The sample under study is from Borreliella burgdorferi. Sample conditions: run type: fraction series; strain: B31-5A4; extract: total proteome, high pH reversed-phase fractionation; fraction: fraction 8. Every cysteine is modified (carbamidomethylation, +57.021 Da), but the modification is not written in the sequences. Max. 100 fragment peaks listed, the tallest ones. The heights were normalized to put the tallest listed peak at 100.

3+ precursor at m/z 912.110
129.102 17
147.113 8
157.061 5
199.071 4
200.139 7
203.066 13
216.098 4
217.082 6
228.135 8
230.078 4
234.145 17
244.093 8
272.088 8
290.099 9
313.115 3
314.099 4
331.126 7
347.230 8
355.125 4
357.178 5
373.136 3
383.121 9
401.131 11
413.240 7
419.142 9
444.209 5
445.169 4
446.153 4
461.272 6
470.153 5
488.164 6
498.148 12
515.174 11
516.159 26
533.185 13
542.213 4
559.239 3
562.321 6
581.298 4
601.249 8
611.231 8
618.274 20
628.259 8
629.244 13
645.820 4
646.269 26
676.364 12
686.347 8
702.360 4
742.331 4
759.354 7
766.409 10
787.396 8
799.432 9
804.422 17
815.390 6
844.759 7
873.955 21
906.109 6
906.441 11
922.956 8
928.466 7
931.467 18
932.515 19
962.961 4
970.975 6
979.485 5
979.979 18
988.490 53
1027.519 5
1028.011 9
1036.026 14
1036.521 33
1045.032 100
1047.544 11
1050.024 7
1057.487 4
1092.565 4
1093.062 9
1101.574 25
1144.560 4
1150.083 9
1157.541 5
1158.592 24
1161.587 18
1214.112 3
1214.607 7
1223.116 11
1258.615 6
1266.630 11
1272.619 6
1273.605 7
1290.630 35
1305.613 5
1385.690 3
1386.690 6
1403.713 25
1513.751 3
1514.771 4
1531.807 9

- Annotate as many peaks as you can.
  y1 147.113, y2 234.145, y3 347.230, y4 461.272, y5 562.321, y6 676.364, y7 804.422, y8 932.515, y9 1047.544, y10 1161.587, y10^2 581.298, y11 1290.630, y11^2 645.820, y12 1403.713, y12^2 702.360, y13 1531.807, y13^2 766.409, y15^2 873.955, y16^2 931.467, y17^2 988.490, y18^2 1045.032, y19^2 1101.574, y20^2 1158.592, y21^2 1223.116, y22^2 1266.630, y22^3 844.759, b2 203.066, b3 290.099, b4 419.142, b5 533.185, b6 646.269, b7 759.354, y1-H2O 129.102, y10-NH3 1144.560, y11-H2O 1272.619, y11-NH3 1273.605, y12-NH3 1386.690, y13-NH3 1514.771, y16-NH3^2 922.956, y17-H2O^2 979.485, y17-NH3^2 979.979, y18-H2O^2 1036.026, y18-NH3^2 1036.521, y19-H2O^2 1092.565, y19-NH3^2 1093.062, y20-NH3^2 1150.083, y21-H2O^2 1214.112, y21-NH3^2 1214.607, b3-H2O 272.088, b4-H2O 401.131, b5-H2O 515.174, b5-NH3 516.159, b6-H2O 628.259, b6-NH3 629.244, b7-NH3 742.331, a6 618.274, parent-H2O^3 906.109, parent-NH3^3 906.441, internal SE-H2O 199.071, internal NI-CO 200.139, internal SQ 216.098, internal SE 217.082, internal NI 228.135, internal ND 230.078, internal EN 244.093, internal SEN-H2O 313.115, internal SEN 331.126, internal ENI 357.178, internal SENI 444.209, internal NDSQ 445.169, internal N(+0.98)SEN 446.153

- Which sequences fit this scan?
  {"SN(+0.98)SENILNDSQKIENDKQNTNLSK": "99%"}